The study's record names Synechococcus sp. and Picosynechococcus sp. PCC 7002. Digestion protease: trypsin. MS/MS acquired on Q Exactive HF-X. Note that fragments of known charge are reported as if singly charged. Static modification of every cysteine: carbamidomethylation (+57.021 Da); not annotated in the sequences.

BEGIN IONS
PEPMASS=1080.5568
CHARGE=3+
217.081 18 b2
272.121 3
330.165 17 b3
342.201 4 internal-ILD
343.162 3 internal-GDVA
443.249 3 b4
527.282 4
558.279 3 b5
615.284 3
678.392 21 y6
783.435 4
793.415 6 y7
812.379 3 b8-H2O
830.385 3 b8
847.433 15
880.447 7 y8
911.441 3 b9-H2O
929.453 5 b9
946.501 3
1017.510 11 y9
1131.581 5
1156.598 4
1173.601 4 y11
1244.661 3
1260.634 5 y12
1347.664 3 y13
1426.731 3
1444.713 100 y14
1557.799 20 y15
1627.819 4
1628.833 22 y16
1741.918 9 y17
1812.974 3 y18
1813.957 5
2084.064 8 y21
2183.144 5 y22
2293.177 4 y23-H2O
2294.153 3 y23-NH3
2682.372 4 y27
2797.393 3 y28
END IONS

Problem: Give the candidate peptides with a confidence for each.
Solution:
- SEILDGSQVQVGDVAIALPSSGVHSN[Deamidated]GFSLVR (99%)